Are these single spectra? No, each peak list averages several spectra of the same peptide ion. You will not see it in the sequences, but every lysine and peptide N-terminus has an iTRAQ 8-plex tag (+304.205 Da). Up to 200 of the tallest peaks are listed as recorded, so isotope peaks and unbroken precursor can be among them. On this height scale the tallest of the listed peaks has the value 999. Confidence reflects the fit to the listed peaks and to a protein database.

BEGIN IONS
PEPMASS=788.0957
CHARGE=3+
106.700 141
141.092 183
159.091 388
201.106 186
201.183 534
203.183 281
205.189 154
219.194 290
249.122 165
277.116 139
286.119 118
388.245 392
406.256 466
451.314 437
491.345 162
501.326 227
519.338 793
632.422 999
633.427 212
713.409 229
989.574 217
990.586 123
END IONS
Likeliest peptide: TIIWNGPMGVFEFDK 90%
Modifications: only the fixed ones
Elemental formula: C97[13C]14H168N24[15N]2O28S
Share of listed intensity explained: 68%
Order not shown by the fragments: W4-G6, P7-E12, F13-D14
Labelled peaks: 159.091: W immonium, 249.122: internal-FE-CO, 277.116: internal-FE, 286.119: internal-GPM, 406.256: b1, 451.314: y1, 491.345: a2, 501.326: b2-H2O, 519.338: b2, 632.422: b3, 633.427: b3 13C, 713.409: y3, 989.574: b6, 990.586: b6 13C

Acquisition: Taxon: Arabidopsis thaliana. MS2 fragmentation method: HCD.